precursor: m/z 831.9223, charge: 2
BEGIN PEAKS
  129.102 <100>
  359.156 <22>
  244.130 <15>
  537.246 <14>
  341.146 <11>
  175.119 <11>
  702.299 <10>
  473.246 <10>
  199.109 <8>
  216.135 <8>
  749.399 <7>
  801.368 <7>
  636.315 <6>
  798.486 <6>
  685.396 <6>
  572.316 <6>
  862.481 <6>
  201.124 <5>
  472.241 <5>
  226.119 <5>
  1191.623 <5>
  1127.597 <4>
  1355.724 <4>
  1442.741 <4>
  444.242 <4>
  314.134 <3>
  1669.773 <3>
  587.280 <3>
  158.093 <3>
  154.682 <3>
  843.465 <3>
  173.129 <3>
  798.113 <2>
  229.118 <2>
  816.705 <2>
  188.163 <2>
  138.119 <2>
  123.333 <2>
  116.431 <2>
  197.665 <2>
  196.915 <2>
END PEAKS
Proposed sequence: (cam)-VSDIDDVILVGGM(ox)TR
How sure: 75%
Peak identities:
129.102 → a1
158.093 → y1-NH3
175.119 → y1
201.124 → DI-CO internal
216.135 → a2
226.119 → b2-H2O
229.118 → DI internal
244.130 → b2
341.146 → b3-H2O
359.156 → b3
472.241 → b4
473.246 → y5-CH4SO
537.246 → y5
572.316 → y6-CH4SO
636.315 → y6
685.396 → y7-CH4SO
702.299 → b6
749.399 → y7
798.486 → y8-CH4SO
801.368 → b7
862.481 → y8
1355.724 → y13-CH4SO

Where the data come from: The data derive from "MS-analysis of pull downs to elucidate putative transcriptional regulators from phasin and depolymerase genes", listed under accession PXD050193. Biological source: Cupriavidus necator H16. Sample details: strain: Re2058/pCB113 (derived from H16); material: promoter pull-down eluate from crude protein extract; medium: mineral salts medium with canola oil and urea; treatment: promoter DNA pull-down. Digested with trypsin. Instrument of acquisition: Q Exactive HF. These are deconvoluted peaks, so an ion of higher charge, the precursor included, can appear at its 1+ m/z.